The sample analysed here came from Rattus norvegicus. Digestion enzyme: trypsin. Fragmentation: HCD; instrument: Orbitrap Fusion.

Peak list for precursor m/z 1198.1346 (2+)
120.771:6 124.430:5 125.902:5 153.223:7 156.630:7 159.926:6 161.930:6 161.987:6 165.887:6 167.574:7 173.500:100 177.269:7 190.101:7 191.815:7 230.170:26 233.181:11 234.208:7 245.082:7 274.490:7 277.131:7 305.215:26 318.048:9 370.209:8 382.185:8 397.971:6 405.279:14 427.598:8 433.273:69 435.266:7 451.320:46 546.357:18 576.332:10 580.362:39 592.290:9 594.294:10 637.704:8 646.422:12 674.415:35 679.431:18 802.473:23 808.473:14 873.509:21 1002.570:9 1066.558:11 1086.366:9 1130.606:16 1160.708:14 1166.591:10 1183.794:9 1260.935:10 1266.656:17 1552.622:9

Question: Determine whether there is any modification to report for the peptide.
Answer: Yes, list a TMTpro tag on the N-terminus and a TMTpro tag on K16.

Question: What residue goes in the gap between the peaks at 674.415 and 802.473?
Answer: gap=128.058; residue=glutamine (Q); residue mass=128.059

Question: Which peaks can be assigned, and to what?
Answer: y1 +K[+304.2071] = 451.320; y2 +E = 580.362; y3 +V = 679.431; y4 +E = 808.473; y6 +EE = 1066.558; b1 +[+304.2071]-Q = 433.273; b2 +L = 546.357; b3 +Q = 674.415; b4 +Q = 802.473; b5 +A = 873.509; b7 +QE = 1130.606; a1 = 405.279; a3 = 646.422; int. LQQ = 370.209; intact tag = 305.215

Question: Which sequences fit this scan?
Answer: [+304.2071]-QLQQAQEAGAEEEVEK[+304.2071] (99%)

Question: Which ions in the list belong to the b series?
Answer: b1, b2, b3, b4, b5 and b7.

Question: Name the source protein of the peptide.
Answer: Flap endonuclease 1 (Fen1, Q5XIP6), residues 110 to 125.

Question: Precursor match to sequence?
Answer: From the calculated m/z, 1198.1335, an error of +0.9 ppm follows.

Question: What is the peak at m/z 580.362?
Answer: m/z 580.362 is due to y2, that is, the last 2 residues (EK), charge 1+.